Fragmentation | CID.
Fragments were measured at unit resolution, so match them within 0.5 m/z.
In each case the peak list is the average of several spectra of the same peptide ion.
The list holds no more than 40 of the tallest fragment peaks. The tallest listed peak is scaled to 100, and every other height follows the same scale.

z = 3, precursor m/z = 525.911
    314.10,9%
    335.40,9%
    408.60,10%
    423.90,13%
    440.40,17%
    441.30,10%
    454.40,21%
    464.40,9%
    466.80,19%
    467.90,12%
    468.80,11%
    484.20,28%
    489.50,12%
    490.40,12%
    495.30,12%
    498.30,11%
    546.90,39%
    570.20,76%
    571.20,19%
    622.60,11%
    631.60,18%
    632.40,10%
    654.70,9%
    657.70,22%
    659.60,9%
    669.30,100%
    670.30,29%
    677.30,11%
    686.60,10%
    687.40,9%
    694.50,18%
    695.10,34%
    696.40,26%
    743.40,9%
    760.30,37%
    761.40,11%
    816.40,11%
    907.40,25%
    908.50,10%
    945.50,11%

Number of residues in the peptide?
13 residues.

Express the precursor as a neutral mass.
Evaluating 3 × (m/z − 1.00728) gives 1574.711 Da.

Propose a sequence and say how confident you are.
1) ANQGIM(+15.99)EFVEM(+15.99)FK 0.99

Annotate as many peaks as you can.
b3	314.10
y5++	335.40
y6++	408.60
b8++	454.40
b5	484.20
y8++	546.90
y4	570.20
y4 isotope	571.20
y5	669.30
y5 isotope	670.30
b7	760.30
b7 isotope	761.40
y6	816.40
b8	907.40
b8 isotope	908.50
y7	945.50